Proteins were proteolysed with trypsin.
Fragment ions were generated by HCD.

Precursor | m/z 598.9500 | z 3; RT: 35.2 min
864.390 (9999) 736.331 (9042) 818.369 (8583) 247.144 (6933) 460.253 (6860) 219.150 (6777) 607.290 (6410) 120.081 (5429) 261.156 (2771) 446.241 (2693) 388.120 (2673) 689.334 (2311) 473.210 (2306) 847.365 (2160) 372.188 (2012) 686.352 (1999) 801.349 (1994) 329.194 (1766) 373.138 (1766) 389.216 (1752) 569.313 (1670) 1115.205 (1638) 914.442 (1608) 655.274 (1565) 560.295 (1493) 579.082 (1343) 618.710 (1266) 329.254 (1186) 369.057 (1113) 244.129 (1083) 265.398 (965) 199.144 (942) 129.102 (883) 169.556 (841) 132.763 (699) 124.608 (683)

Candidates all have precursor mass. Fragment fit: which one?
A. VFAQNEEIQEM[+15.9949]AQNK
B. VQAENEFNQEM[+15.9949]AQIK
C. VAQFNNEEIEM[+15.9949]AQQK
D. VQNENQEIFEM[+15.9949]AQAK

A; VFAQNEEIQEM[+15.9949]AQNK. Counting the matched b and y ions gives 9 for A, 1 for B, 1 for C and 0 for D.

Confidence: 99%
Annotation:
m/z 120.081: imm F
m/z 129.102: y1-H2O
m/z 219.150: a2
m/z 244.129: y2-NH3
m/z 247.144: b2
m/z 261.156: y2
m/z 372.188: y3-NH3
m/z 373.138: int(NEE)
m/z 389.216: y3
m/z 446.241: b4
m/z 460.253: y4
m/z 607.290: y5
m/z 736.331: y6
m/z 801.349: b7-NH3
m/z 818.369: b7
m/z 847.365: y7-NH3
m/z 864.390: y7